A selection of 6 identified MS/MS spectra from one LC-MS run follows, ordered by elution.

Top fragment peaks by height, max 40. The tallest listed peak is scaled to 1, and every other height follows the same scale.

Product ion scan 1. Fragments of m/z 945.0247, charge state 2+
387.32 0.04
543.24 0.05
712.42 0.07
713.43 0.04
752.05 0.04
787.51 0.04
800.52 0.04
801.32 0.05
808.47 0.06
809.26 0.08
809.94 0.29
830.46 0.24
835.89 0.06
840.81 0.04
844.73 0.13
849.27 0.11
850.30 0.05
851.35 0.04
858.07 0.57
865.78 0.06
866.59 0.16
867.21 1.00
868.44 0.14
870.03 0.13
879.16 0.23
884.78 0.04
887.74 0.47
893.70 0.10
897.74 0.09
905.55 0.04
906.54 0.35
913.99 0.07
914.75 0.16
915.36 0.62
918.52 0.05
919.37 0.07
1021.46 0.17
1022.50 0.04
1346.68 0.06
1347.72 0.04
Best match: DLFRKTMEPVERVLR
Conf.: 90%
Protein match: Probable heat shock protein ssa2 (ssa2, O59855)
Ions assigned: [(387.32, "y3"), (543.24, "y4"), (887.74, "y14^2"), (1021.46, "b8"), (1346.68, "b11"), (858.07, "b14^2"), (1022.50, "b8 isotope"), (1347.72, "b11 isotope")]

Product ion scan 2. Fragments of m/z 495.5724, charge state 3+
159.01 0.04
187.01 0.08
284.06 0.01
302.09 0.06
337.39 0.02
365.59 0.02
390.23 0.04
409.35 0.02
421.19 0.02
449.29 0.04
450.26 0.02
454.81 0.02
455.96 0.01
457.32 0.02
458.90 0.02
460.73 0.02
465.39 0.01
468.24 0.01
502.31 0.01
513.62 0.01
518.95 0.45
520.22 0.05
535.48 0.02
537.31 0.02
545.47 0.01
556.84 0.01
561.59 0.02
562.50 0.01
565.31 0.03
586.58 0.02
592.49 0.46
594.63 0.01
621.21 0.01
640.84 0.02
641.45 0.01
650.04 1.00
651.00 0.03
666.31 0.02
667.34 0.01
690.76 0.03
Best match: DADFAGEIEKSFR
Conf.: 99%
Protein match: Aspartate-semialdehyde dehydrogenase (hom2, P78780)
Ions assigned: [(409.35, "y3"), (537.31, "y4"), (666.31, "y5"), (390.23, "y6^2"), (454.81, "y7^2"), (518.95, "y9^2"), (592.49, "y10^2"), (650.04, "y11^2"), (187.01, "b2"), (302.09, "b3"), (449.29, "b4"), (520.22, "b5"), (640.84, "y11-H2O^2"), (159.01, "a2"), (667.34, "y5 isotope")]

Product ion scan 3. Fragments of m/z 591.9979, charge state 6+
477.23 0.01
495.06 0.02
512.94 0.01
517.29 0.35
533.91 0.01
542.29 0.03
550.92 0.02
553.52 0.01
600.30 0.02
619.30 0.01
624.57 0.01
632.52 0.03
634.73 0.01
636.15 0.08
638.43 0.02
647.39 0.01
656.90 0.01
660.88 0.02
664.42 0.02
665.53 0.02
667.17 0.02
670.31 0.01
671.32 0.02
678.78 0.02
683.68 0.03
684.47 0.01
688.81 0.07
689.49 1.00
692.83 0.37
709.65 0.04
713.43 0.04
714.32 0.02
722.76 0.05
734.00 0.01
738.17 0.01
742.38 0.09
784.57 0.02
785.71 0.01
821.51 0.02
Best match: DSKGVLIAKTAEGLVPEEIHEIMALKEKRASIA
Conf.: 90%
Protein match: NADP-specific glutamate dehydrogenase (gdh1, P78804)
Ions assigned: [(517.29, "y5"), (689.49, "y18^3"), (600.30, "b6"), (713.43, "b7"), (692.83, "b14^2"), (742.38, "b15^2"), (714.32, "b7 isotope")]

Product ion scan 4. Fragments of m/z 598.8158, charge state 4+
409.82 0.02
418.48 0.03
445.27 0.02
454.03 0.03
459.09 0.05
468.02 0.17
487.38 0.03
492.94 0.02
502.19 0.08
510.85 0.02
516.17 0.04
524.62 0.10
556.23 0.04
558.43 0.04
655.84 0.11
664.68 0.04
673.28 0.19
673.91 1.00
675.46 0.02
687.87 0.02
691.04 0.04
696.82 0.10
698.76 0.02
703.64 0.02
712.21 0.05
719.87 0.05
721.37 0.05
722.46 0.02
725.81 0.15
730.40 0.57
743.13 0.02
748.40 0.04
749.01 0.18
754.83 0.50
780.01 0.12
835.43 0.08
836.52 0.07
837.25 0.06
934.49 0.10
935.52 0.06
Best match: DHSFSFNVIPPRYRLSGLSSL
Conf.: 90%
Protein match: Probable 5-methyltetrahydropteroyltriglutamate--homocysteine methyltransferase (met26, Q9UT19)
Ions assigned: [(673.28, "y12^2"), (730.40, "y13^2"), (721.37, "b6"), (835.43, "b7"), (934.49, "b8"), (468.02, "b8^2"), (524.62, "b9^2"), (696.82, "b18^3"), (725.81, "b19^3"), (754.83, "b20^3"), (556.23, "b5-H2O"), (722.46, "b6 isotope"), (935.52, "b8 isotope")]

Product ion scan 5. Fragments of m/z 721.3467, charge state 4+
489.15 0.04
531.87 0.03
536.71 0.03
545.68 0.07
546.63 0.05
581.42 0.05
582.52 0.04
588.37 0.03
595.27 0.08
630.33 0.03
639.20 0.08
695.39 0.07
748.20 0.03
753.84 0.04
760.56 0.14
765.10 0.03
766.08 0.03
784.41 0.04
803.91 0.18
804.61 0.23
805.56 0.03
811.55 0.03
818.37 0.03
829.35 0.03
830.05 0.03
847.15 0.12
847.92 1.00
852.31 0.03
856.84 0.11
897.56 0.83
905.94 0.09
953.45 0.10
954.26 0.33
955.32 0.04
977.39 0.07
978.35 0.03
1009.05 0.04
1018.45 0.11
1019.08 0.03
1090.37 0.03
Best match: DKDTGAEMELVSSMLLSEWLAEHYK
Conf.: 90%
Protein match: Eukaryotic peptide chain release factor subunit 1 (sup45, P79063)
Ions assigned: [(803.91, "y13^2"), (847.15, "y14^2"), (953.45, "y16^2"), (1018.45, "y17^2"), (588.37, "b6"), (977.39, "b9"), (1090.37, "b10"), (595.27, "b11^2"), (804.61, "b15^2"), (760.56, "y12^2 or y6"), (978.35, "b9 isotope")]

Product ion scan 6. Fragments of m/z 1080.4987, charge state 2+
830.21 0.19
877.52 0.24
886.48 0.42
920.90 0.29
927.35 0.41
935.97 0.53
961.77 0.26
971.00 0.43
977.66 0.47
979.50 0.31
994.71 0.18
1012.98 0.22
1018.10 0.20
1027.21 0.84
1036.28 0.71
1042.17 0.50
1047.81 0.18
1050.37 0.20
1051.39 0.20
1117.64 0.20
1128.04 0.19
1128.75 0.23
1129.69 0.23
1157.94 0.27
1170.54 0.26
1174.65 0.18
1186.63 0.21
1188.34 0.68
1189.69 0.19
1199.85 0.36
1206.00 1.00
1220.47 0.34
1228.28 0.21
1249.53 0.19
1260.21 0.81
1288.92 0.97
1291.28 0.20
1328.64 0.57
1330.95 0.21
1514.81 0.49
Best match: DDDSSFYGKLAESVQEVSIA
Conf.: 90%
Protein match: Protein transport protein sec31 (sec31, O13637)
Ions assigned: [(961.77, "y9"), (1330.95, "y13"), (1128.75, "b10"), (1199.85, "b11"), (1328.64, "b12"), (1514.81, "b14"), (1036.28, "b19^2")]

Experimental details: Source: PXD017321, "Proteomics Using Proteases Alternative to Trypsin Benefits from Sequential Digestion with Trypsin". Organism of origin: Schizosaccharomyces pombe OY26. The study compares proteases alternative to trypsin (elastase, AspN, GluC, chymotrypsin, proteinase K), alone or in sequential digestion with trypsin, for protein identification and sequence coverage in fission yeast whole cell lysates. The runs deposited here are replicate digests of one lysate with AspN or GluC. Sample details: strain: oy26; material: whole cell lysate; extract: in-gel digest with AspN. enzyme=Asp-N. Mass spectrometer: LTQ Orbitrap Elite. Fragmentation method: CID. Fragment tolerance: 0.5 m/z.